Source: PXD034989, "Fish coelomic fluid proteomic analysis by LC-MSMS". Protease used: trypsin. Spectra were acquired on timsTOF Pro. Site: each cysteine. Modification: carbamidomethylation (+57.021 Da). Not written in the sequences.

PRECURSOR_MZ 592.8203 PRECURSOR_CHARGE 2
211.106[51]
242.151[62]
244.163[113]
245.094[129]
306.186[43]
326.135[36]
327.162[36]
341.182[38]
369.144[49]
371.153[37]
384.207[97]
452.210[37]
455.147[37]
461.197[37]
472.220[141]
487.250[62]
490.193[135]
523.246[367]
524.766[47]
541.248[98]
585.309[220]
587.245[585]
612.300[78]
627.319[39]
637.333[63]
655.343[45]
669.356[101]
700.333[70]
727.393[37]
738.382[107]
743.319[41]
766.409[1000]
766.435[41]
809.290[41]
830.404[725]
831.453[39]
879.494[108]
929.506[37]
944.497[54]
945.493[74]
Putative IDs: {"GAILPM[+15.9949]VQDPK": "90%"}
Formula: C52H89N13O16S | Precursor mass error: -0.9 ppm | Intensity explained: 43% | Bond coverage: 4 of 10 | Neutral mass: 1183.626 Da | Stretches of unproven order: G1-I3, P5-V7, Q8-D9, P10-K11
Explained peaks: 766.409 y7-CH4SO+, 830.404 y7+, 244.163 y2+, 879.494 y8-CH4SO+, 669.356 y6-CH4SO+, 242.151 b3+, 487.250 y4+, 341.182 y3-H2O+